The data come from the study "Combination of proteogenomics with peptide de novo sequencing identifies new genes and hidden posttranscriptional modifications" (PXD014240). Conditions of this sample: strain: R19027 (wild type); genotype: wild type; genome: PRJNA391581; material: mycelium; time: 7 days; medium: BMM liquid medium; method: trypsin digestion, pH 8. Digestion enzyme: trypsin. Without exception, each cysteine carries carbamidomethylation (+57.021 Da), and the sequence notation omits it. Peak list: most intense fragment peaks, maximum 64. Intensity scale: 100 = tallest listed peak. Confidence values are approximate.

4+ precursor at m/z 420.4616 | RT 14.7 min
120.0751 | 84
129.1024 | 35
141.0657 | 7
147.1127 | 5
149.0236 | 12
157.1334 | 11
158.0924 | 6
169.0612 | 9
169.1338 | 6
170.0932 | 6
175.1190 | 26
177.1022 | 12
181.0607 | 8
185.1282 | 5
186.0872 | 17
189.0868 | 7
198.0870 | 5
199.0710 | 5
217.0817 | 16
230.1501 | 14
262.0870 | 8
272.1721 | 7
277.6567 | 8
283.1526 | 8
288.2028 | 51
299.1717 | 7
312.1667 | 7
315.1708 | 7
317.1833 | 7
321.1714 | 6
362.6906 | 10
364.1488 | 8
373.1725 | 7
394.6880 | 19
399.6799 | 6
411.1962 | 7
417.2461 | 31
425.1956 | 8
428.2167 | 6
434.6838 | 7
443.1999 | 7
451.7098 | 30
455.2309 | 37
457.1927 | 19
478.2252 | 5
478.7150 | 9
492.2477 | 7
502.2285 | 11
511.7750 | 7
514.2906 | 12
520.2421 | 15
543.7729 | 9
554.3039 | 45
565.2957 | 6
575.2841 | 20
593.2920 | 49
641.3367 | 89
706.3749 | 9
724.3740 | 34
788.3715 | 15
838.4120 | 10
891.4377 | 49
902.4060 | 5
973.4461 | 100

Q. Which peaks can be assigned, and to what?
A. 157.13 int. LA-CO; 158.09 y(1)-NH3; 175.12 y(1); 185.13 int. LA; 186.09 int. AN; 189.09 int. SE-CO; 199.07 int. SE-H2O; 217.08 int. SE; 230.15 b(2); 262.09 int. NM(ox); 277.66 y(4)^2; 288.20 y(2); 299.17 b(3)-H2O; 312.17 y(5)-H2O^2; 317.18 b(3); 321.17 y(5)^2; 362.69 y(6)-CH4SO^2; 364.15 int. SEF; 394.69 y(6)^2; 417.25 y(3); 428.22 b(4)-H2O; 443.20 y(7)-NH3^2; 451.71 y(7)^2; 478.23 y(8)-H2O^2; 478.72 y(8)-NH3^2; 492.25 int. KSEF; 511.78 y(9)-CH4SO^2; 543.77 y(9)^2; 554.30 y(4); 565.30 a(5); 575.28 b(5)-H2O; 593.29 b(5); 641.34 y(5); 706.37 b(6); 724.37 y(6)-CH4SO; 788.37 y(6); 838.41 y(7)-CH4SO; 902.41 y(7); 973.45 y(8)

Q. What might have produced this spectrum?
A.
  TKSEFLANM(ox)SHEIR	firm

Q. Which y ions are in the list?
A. y1, y2, y3, y4, y5, y6, y7, y8 and y9.

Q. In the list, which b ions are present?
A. b2, b3, b5 and b6.

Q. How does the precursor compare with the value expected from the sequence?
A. The calculated m/z is 420.4609, so the error is +1.7 ppm.

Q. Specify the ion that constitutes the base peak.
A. The peak at m/z 973.4461 comes from y(8), that is, the last 8 residues (ANMSHEIR), charge 1+.